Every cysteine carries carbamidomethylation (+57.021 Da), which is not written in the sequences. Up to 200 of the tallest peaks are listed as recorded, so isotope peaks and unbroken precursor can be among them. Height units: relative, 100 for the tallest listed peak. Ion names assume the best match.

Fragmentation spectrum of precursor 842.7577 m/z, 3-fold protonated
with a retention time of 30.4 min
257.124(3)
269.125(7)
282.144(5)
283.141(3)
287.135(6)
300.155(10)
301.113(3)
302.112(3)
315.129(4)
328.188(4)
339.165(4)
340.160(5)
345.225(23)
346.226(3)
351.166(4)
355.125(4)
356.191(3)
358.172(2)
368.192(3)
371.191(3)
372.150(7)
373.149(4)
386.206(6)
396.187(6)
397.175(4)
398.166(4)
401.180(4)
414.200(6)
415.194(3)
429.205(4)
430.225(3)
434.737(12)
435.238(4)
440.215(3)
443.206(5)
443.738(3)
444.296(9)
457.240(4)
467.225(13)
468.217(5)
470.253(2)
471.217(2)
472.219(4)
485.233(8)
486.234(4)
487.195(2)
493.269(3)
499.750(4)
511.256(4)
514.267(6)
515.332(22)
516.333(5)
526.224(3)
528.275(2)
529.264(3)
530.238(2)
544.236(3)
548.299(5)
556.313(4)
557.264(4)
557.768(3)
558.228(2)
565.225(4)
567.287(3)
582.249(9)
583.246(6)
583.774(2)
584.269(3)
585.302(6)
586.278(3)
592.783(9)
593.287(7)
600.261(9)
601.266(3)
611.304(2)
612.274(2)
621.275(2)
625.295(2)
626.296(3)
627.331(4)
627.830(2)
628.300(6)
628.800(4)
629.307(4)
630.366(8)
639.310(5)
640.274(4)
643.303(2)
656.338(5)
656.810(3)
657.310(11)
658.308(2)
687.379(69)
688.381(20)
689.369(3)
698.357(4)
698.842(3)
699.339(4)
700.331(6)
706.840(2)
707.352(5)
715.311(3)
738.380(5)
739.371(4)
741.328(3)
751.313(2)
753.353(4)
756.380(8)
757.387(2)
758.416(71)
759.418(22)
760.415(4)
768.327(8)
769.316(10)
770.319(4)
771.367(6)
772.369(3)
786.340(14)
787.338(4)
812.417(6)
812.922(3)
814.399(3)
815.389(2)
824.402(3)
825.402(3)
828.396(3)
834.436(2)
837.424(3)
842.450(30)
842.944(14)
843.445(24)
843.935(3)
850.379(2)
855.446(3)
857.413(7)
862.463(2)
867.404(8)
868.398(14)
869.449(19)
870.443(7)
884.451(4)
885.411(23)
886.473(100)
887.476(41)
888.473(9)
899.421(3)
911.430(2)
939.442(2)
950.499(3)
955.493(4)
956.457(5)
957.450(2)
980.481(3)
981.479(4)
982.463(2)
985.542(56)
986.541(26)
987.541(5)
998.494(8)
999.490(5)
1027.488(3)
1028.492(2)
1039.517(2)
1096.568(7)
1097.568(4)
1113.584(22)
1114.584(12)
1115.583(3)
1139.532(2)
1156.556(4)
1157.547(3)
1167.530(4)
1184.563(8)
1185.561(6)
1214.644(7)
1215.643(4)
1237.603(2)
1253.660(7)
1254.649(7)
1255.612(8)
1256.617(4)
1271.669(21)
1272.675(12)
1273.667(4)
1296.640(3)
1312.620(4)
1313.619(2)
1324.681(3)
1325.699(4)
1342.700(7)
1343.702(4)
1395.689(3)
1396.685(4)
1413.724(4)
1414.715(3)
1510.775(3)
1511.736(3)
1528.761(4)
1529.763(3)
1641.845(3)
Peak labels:
y(3) 345.225
y(4) 444.296
y(5) 515.332
y(6) 630.366
y(7) 687.379
y(8) 758.416
y(9) 886.473
y(9)++ 443.738
y(10) 985.542
y(10)++ 493.269
y(11) 1113.584
y(12) 1214.644
y(13) 1271.669
y(14) 1342.700
y(15) 1413.724
y(16) 1528.761
y(17) 1641.845
b(3) 300.155
b(4) 414.200
b(5) 485.233
b(6) 600.261
b(7) 786.340
b(8) 885.411
b(9) 998.494
b(11) 1184.563
b(12) 1255.612
b(13) 1312.620
y(8)-NH3++ 371.191
y(9)-NH3 869.449
y(9)-H2O++ 434.737
y(11)-NH3 1096.568
y(11)-H2O++ 548.299
y(13)-H2O 1253.660
y(13)-H2O++ 627.331
y(14)-H2O 1324.681
y(14)-NH3 1325.699
y(15)-H2O++ 698.357
y(16)-H2O 1510.775
y(16)-NH3 1511.736
y(16)-NH3++ 756.380
y(17)-H2O++ 812.417
y(18)-NH3++ 862.463
y(19)-NH3++ 955.493
b(3)-H2O 282.144
b(4)-H2O 396.187
b(4)-NH3 397.175
b(5)-H2O 467.225
b(5)-NH3 468.217
b(6)-H2O 582.249
b(7)-H2O 768.327
b(7)-NH3 769.316
b(8)-H2O 867.404
b(8)-NH3 868.398
b(9)-H2O 980.481
b(9)-NH3 981.479
b(11)-NH3 1167.530
b(12)-H2O 1237.603
a(5) 457.240
a(8) 857.413
a(11) 1156.556
int ANA 257.124
int GTQ-H2O 269.125
int GTQ 287.135
int NAD 301.113
int DW 302.112
int DAAG 315.129
int VLD 328.188
int QVQ 356.191
int AGTQ 358.172
int ANAD 372.150
int ADW 373.149
int DWV 401.180
int ADWV 472.219
int NADW 487.195
int DWVL 514.267
y(3) M+1 346.226
y(9)-H2O++ M+1 435.238
b(5) M+1 486.234
y(5) M+1 516.333
b(6) M+1 601.266
y(13)-H2O++ M+1 627.830
y(7) M+1 688.381
y(8) M+1 759.418
y(8) M+2 760.415
b(7)-NH3 M+1 770.319
b(7) M+1 787.338
y(17)-H2O++ M+1 812.922
y(9) M+1 887.476
y(9) M+2 888.473
y(10) M+1 986.541
y(10) M+2 987.541
b(9) M+1 999.490
y(11)-NH3 M+1 1097.568
y(11) M+1 1114.584
y(11) M+2 1115.583
b(11) M+1 1185.561
y(12) M+1 1215.643
b(12) M+1 1256.617
y(13) M+1 1272.675
y(13) M+2 1273.667
b(13) M+1 1313.619
y(14) M+1 1343.702
y(16) M+1 1529.763
Proposed sequence: EVANADWVLDAAGTQVQAGDAVVAR [very high, 99%]
PTMs: none
Elemental formula: C108H172N32O38
Precursor mass error: +0.1 ppm
Matched intensity: 72%
Bond coverage: 20 of 24
Source protein: exoribonuclease II (MXAN_0024, Q1DGB6)
Location: 98-122
Order taken from the database: E1-A3, V23-R25

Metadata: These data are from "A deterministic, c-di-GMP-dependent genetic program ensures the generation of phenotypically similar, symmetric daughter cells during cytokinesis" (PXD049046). The sample comes from Myxococcus xanthus. The sample: material: cells; treatment: biotin 100 µM and cephalexin 35 µg/ml; time: 4 h; medium: 1% CTT liquid medium; extract: streptavidin enrichment of biotinylated proteins, on-bead tryptic digest. The digest was prepared with trypsin. Instrument = Orbitrap Exploris 480; fragmentation = HCD.